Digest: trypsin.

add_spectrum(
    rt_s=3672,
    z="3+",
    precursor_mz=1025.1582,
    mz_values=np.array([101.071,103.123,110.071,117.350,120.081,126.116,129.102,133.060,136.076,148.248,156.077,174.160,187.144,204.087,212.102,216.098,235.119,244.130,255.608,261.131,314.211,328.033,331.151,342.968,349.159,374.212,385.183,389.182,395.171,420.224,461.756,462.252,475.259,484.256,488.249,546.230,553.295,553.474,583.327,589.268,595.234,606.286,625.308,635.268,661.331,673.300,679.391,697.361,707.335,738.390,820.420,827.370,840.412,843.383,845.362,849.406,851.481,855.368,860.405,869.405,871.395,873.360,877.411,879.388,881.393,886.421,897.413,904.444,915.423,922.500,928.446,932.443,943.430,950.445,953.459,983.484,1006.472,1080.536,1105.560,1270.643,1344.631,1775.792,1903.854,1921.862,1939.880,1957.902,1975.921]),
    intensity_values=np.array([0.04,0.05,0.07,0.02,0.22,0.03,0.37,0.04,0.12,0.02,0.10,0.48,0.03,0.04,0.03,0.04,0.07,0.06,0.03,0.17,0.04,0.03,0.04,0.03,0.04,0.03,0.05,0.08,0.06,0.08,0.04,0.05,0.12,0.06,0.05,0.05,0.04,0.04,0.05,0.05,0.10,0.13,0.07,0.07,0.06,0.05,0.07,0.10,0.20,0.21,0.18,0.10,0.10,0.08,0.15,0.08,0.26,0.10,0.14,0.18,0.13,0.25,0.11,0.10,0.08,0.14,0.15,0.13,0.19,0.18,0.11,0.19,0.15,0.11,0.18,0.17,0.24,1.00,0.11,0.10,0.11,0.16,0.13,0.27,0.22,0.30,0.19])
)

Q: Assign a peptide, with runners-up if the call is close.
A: HPNIYLIAGSGFGSAEDTYPYLTGEWSK (99%)

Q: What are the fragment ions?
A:
- Imm-H, 110.071
- Imm-F, 120.081
- y1-H2O, 129.102
- Imm-Y, 136.076
- int AGS, 216.098
- b2, 235.119
- b3-H2O, 331.151
- b3, 349.159
- y3, 420.224
- b8²⁺, 461.756
- b4, 462.252
- int PNIY, 488.249
- b11-H2O²⁺, 553.295
- y5-NH3, 589.268
- y5, 606.286
- b5, 625.308
- y6, 707.335
- b6, 738.390
- y7, 820.420
- b7, 851.481
- b8, 922.500
- y8, 983.484
- y9, 1080.536
- b11-H2O, 1105.560
- b12, 1270.643
- y11, 1344.631
- b19-H2O, 1975.921